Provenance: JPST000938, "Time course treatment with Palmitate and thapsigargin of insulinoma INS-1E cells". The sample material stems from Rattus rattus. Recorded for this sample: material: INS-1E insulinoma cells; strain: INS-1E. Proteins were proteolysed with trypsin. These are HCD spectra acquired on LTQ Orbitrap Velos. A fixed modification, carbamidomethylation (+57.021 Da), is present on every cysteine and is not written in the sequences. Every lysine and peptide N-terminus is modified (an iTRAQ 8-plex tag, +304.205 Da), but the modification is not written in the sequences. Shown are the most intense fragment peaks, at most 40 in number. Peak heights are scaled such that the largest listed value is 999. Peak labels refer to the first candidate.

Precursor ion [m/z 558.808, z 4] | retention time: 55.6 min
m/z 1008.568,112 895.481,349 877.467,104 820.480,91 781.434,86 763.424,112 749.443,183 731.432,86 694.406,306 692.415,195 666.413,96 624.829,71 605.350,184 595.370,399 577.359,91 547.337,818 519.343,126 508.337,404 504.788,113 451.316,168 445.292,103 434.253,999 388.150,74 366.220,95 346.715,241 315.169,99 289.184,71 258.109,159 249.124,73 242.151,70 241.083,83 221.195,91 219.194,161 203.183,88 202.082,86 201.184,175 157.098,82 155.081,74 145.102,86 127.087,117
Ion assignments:
- 451.316: y1
- 508.337: y2
- 595.370: y3
- 692.415: y4
- 346.715: y4 2+
- 749.443: y5
- 820.480: y6
- 434.253: b1
- 547.337: b2
- 694.406: b3
- 781.434: b4
- 895.481: b5
- 1008.568: b6
- 577.359: y3-H2O
- 289.184: y3-H2O 2+
- 731.432: y5-H2O
- 366.220: y5-H2O 2+
- 763.424: b4-H2O
- 877.467: b5-H2O
- 519.343: a2
- 666.413: a3
- 127.087: int(GP-CO)
- 155.081: int(GP)
- 202.082: int(SN)
- 242.151: int(LQ)
- 258.109: int(QE)
- 315.169: int(SNL)
Sequences that fit:
- ELFSNLQEFAGPSGK (confidence 99%)
Molecular formula: C87[13C]14H158N24[15N]2O30; Intensity explained: 81%; Cleavages seen: 12 of 14; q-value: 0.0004; Residues whose order the peaks leave open: Q7-F9